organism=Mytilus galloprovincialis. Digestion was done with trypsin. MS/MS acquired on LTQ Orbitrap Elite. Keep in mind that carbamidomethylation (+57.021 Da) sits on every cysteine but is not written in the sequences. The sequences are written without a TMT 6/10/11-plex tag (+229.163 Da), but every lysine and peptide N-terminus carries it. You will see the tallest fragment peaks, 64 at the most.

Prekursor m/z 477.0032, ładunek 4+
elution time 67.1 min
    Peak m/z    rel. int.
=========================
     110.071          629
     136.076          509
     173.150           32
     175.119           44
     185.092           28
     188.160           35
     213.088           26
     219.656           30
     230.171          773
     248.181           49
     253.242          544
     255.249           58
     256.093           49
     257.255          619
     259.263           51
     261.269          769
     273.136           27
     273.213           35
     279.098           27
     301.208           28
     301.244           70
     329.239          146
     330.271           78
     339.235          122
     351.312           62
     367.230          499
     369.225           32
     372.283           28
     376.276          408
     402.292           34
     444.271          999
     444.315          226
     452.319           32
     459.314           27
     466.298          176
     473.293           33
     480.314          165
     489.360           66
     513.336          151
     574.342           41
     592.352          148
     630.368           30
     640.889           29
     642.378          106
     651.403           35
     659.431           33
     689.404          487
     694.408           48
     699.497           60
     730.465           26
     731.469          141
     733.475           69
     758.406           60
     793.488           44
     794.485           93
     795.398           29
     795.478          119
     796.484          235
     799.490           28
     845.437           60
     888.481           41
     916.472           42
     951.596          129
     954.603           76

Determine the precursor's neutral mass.
The neutral mass is 1903.984 Da, from (m/z − 1.00728) × 4.

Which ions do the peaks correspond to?
m/z 110.071: immonium H
m/z 136.076: immonium Y
m/z 230.171: cleaved tag
m/z 339.235: a1
m/z 367.230: b1
m/z 376.276: y1
m/z 452.319: a2
m/z 459.314: y2-H2O
m/z 480.314: b2
m/z 574.342: y3-H2O
m/z 592.352: y3
m/z 689.404: y4
m/z 758.406: b4
m/z 845.437: b5
m/z 888.481: a6
m/z 916.472: b6

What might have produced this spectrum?
HLYDSAYHPDTK, almost certain

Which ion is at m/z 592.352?
The signal at m/z 592.352 corresponds to y3, namely the last 3 residues (DTK), charge 1+.

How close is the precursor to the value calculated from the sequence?
From the calculated m/z, 477.0031, an error of +0.2 ppm follows.

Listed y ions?
y1, y3 and y4.